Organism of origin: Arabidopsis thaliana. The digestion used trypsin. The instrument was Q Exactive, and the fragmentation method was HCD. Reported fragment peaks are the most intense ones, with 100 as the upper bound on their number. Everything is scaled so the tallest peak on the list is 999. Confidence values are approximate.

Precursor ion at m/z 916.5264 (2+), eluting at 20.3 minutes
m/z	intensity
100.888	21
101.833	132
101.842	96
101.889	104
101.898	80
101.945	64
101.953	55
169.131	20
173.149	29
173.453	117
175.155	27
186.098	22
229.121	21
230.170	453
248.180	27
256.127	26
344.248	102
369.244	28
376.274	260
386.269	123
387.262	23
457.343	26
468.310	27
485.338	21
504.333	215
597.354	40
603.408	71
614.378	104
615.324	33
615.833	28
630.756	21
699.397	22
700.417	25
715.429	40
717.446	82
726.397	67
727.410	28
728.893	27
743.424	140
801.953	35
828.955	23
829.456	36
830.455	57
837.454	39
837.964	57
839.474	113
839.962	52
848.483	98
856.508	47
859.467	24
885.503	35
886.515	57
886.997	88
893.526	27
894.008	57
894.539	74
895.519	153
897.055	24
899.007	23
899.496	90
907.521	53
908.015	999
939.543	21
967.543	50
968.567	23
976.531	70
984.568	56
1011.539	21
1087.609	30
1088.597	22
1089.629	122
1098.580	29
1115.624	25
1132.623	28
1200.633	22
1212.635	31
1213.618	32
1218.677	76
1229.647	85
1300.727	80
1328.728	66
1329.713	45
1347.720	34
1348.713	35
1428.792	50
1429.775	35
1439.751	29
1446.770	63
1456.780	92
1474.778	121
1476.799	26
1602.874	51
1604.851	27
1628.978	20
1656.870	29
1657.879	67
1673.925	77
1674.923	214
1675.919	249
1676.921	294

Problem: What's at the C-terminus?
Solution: Lysine (K)

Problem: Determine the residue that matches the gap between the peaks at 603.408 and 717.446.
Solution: The residue matching the gap of 114.038 is asparagine (N), residue mass 114.043.

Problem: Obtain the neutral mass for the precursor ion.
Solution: From (m/z − 1.00728) × 2 we get 1831.038 Da.

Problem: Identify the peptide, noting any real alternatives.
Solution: (+229.16)-RVEELQMNVQK(+229.16) (confidence 0.99)

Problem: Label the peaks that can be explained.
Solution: y1 +K(+229.16) (376.274), y2 +Q (504.333), y3 +V (603.408), y4 +N (717.446), y5 +M (848.483), y6 +Q (976.531), y7 +L (1089.629), y8 +E (1218.677), y9 +E (1347.720), y10 +V (1446.770), b1 +(+229.16)-R (386.269), b2 +V (485.338), b3 +E (614.378), b4 +E (743.424), b5 +L (856.508), b6 +Q (984.568), b7 +M (1115.624), b8 +N (1229.647), b8(2+) (615.324), b9 +V (1328.728), b10 +Q (1456.780), b10(2+) (728.893), y4-NH3 (700.417), y9-H2O (1329.713), y10-H2O (1428.792), y10-NH3 (1429.775), b2-NH3 (468.310), b3-NH3 (597.354), b4-NH3 (726.397), b5-NH3 (839.474), b6-NH3 (967.543), b7-NH3 (1098.580), b8-NH3 (1212.635), b10-NH3 (1439.751), a2 (457.343), a4 (715.429), a7 (1087.609), a9 (1300.727), p-H2O(2+) (907.521), p-NH3(2+) (908.015), tag ion (230.170), y9 13C (1348.713)

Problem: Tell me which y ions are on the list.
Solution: y1, y2, y3, y4, y5, y6, y7, y8, y9 and y10.

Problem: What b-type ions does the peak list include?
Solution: b1, b2, b3, b4, b5, b6, b7, b8, b9 and b10.

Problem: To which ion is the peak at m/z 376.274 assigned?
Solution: At m/z 376.274: y1, corresponding to the last residue (K), charge 1+.

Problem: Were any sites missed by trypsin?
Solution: Yes; the enzyme missed 1, after R1.